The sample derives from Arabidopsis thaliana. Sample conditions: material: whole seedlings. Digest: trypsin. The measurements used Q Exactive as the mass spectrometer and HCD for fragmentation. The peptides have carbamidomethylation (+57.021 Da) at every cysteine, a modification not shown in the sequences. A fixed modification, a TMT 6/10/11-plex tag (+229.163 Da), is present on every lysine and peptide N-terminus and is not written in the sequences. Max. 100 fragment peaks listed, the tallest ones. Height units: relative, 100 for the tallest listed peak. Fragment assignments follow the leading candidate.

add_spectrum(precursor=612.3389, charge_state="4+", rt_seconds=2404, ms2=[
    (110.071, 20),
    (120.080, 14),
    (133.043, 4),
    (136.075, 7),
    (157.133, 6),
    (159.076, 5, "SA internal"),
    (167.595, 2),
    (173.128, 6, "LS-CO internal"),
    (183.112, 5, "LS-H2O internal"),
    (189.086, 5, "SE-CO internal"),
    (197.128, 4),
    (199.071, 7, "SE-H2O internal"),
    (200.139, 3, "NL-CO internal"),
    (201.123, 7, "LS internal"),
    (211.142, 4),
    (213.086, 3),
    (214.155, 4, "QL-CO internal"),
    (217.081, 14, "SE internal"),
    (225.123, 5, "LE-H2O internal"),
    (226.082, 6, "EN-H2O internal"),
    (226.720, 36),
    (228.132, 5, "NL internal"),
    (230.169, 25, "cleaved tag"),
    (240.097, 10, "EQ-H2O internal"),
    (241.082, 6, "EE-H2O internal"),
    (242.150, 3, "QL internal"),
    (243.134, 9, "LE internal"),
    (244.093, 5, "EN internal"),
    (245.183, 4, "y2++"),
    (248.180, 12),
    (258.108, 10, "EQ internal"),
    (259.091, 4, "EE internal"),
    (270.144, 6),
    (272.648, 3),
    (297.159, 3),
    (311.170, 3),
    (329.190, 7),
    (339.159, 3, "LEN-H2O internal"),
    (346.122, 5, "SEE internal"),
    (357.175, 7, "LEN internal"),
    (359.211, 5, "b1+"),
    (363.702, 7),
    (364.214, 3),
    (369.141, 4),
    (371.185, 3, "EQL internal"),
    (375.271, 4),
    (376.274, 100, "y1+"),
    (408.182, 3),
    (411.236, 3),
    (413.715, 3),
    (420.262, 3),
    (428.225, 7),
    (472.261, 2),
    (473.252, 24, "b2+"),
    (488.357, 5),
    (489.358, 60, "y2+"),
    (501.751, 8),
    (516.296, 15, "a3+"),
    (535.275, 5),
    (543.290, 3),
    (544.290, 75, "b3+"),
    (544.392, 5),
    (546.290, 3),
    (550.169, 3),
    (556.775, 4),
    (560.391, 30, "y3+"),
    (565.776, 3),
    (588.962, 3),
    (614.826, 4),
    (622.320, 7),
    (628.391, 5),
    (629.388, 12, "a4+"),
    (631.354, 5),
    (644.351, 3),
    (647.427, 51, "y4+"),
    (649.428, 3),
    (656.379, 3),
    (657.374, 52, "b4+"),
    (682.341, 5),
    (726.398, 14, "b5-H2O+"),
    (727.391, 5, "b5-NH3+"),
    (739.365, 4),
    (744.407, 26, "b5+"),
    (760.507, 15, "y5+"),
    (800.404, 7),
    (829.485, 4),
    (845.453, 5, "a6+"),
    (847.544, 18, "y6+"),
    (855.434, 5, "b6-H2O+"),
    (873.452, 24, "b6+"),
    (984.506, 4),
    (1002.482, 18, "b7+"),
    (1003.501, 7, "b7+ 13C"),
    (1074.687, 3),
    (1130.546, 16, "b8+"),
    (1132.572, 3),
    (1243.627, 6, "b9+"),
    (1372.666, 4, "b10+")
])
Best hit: ENALSEEQLENLSLSAIK 0.99
Molecular formula: C100[13C]8H182N24[15N]2O37; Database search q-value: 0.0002; Neutral mass: 2445.326 Da